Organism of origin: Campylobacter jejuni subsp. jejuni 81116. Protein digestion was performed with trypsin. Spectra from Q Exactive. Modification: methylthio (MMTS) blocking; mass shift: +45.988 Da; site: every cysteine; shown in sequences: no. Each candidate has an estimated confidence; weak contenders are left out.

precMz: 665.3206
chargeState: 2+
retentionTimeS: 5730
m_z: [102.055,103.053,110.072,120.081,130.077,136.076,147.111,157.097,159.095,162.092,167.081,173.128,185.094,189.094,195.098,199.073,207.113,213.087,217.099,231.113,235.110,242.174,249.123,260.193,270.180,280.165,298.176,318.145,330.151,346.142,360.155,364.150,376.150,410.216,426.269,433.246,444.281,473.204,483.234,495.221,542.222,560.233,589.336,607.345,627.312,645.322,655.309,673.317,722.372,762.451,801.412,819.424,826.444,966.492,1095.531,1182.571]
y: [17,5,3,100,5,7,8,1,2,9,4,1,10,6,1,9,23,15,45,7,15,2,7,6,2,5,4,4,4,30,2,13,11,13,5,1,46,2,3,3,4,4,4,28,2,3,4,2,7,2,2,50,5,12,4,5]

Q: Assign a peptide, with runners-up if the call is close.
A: FSEFPDYPSIK, 0.99

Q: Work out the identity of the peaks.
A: 147.111: y1 | 260.193: y2 | 444.281: y4 | 607.345: y5 | 722.372: y6 | 819.424: y7 | 410.216: y7 2+ | 966.492: y8 | 1095.531: y9 | 1182.571: y10 | 235.110: b2 | 364.150: b3 | 426.269: y4-H2O | 589.336: y5-H2O | 801.412: y7-H2O | 217.099: b2-H2O | 346.142: b3-H2O | 207.113: a2 | 157.097: internal-PS-CO | 167.081: internal-PS-H2O | 185.094: internal-PS | 213.087: internal-PD | 280.165: internal-PSI-H2O | 298.176: internal-PSI | 360.155: internal-FPD | 376.150: internal-PDY | 473.204: internal-PDYP | 560.233: internal-PDYPS | 673.317: internal-PDYPSI | 102.055: imm E | 120.081: imm F | 136.076: imm Y

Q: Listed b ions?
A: b2 and b3.

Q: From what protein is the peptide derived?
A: Major cell-binding factor (peb1A, Q0P9X8), residues 176 to 186.

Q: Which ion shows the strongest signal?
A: The peak at m/z 120.081 comes from imm F, that is, the immonium ion of phenylalanine.